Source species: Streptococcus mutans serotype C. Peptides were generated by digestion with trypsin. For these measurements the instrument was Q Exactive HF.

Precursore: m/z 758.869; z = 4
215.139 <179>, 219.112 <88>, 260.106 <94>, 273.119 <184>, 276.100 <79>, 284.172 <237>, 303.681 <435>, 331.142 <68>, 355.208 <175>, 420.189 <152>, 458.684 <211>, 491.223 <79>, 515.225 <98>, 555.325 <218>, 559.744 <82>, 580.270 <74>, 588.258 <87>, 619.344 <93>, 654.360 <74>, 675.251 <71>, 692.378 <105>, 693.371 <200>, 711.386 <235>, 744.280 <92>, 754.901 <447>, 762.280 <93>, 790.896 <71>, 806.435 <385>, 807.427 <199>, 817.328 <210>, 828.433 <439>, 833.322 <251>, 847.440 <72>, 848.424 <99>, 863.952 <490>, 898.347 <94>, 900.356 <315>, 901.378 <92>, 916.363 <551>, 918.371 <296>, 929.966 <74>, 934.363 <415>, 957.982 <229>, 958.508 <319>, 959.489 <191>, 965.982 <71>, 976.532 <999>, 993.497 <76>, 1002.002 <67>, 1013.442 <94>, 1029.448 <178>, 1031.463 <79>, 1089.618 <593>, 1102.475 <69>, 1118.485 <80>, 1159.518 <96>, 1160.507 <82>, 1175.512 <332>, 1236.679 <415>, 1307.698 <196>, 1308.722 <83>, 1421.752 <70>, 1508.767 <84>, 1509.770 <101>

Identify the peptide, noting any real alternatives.
ENM[Oxidation]HYAATLAGMAFSNAFLGINHSLAHK - 99%

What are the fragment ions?
284.172	y2 +HK
355.208	y3 +A
555.325	y5 +SL
692.378	y6 +H
806.435	y7 +N
976.532	y9 +GI
1089.618	y10 +L
1236.679	y11 +F
1307.698	y12 +A
654.360	y12++
1421.752	y13 +N
711.386	y13++
1508.767	y14 +S
754.901	y14++
828.433	y15++ +F
863.952	y16++ +A
957.982	y18++ +GM
993.497	y19++ +A
762.280	b6
833.322	b7 +A
934.363	b8 +T
1118.485	b10 +LA
559.744	b10++
1175.512	b11 +G
588.258	b11++
958.508	y9-H2O
959.489	y9-NH3
744.280	b6-H2O
916.363	b8-H2O
458.684	b8-H2O++
1029.448	b9-H2O
515.225	b9-H2O++
215.139	TL internal
219.112	AF internal
260.106	AGM internal
273.119	SNA internal
331.142	AGMA internal
420.189	AFSN internal
1509.770	y14 isotope

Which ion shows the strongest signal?
The peak at m/z 976.532 is y9: the last 9 residues (GINHSLAHK), charge 1+.

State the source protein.
Aldehyde-alcohol dehydrogenase (adhE, A0AAX1K2M4), residues 730 to 757.

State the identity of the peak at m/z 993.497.
The signal at m/z 993.497 is annotated y19++: the last 19 residues (AGMAFSNAFLGINHSLAHK), charge 2+.

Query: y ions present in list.
y2, y3, y5, y6, y7, y9, y10, y11, y12, y13, y14, y15, y16, y18 and y19.